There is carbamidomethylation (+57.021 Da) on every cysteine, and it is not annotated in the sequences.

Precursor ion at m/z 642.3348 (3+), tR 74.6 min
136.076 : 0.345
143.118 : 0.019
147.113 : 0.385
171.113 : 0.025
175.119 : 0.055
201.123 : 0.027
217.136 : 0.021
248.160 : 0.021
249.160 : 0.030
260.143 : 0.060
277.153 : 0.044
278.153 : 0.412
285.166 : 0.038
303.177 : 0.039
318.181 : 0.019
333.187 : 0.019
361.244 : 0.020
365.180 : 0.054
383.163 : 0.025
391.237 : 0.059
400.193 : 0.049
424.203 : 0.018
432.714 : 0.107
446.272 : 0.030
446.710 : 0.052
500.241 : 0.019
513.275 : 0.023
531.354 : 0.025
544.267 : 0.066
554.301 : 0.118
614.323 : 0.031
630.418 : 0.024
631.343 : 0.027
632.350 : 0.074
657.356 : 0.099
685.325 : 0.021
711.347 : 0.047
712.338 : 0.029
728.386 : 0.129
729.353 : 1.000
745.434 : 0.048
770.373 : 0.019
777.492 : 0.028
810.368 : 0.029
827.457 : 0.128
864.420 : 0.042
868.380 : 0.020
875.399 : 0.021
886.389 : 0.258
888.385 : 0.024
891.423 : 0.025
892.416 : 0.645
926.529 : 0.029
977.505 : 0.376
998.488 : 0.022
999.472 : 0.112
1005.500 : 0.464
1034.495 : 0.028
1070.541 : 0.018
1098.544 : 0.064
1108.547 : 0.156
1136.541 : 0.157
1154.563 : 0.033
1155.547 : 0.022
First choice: ELRDEGADIVVALTHMR, good
Modifications: none
Molecular formula: C81H137N25O27S
Calculated monoisotopic mass: 1923.9836 Da
Mass error: -0.6 ppm
Explained intensity: 15%
Bonds covered: 7 of 16
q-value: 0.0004
Source protein: Uncharacterized protein (DPMN_177718, A0A9D4EDT3)
Measured neutral mass: 1923.983 Da
Assigned peaks: 175.119 is y1, 500.241 is b9(2+), 544.267 is y4, 657.356 is y5, 728.386 is y6, 827.457 is y7, 868.380 is b8-18, 886.389 is b8, 926.529 is y8, 999.472 is b9, 1098.544 is b10
Another precursor seems to contribute: ILPHDNDTGALFVAVITK (3+, m/z 642.02): 147.113 is y1, 248.160 is y2, 361.244 is y3, 531.354 is y5, 630.418 is y6, 777.492 is y7, 1034.495 is b10

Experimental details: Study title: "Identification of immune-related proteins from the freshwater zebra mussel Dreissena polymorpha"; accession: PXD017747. The sample was taken from Dreissena polymorpha. Protein cleavage by trypsin. Acquisition was done on Q Exactive HF.